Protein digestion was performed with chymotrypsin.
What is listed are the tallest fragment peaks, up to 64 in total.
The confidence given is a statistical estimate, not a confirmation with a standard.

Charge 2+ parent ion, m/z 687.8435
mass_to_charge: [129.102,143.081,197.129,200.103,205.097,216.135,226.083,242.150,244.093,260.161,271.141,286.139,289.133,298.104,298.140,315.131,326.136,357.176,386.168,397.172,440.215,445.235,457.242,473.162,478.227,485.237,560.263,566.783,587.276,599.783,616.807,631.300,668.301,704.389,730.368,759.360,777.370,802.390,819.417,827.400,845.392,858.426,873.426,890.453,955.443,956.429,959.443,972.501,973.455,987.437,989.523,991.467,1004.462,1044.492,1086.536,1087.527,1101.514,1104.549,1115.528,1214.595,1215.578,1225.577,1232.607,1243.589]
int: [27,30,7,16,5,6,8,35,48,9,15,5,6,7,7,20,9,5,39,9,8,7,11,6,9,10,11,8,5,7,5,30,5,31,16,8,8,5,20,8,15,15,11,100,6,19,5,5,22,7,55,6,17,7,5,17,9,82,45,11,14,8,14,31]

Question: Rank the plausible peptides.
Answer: AAQDVADRC(cam)KQL, probability 99%

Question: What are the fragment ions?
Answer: b2 143.081, internal-AQ 200.103, y2-H2O 242.150, internal-QD 244.093, y2 260.161, b3 271.141, internal-DVA 286.139, internal-C(cam)K 289.133, internal-AQD 315.131, b4 386.168, internal-RC(cam)K 445.235, a5 457.242, b5 485.237, internal-DRC(cam)K 560.263, y10(2+) 616.807, y5 704.389, y6-NH3 802.390, y6 819.417, b8 827.400, y7-NH3 873.426, y7 890.453, a9 959.443, y8-NH3 972.501, b9 987.437, y8 989.523, y9-H2O 1086.536, y9-NH3 1087.527, y9 1104.549, b10 1115.528, y10-H2O 1214.595, y10-NH3 1215.578, b11-H2O 1225.577, y10 1232.607, b11 1243.589

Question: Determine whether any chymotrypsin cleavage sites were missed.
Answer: There are none.

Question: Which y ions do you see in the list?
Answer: y2, y5, y6, y7, y8, y9 and y10.

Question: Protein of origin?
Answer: Small ribosomal subunit protein uS11 (rps-14, P48150), residues 78 to 89.

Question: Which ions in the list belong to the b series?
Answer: b2, b3, b4, b5, b8, b9, b10 and b11.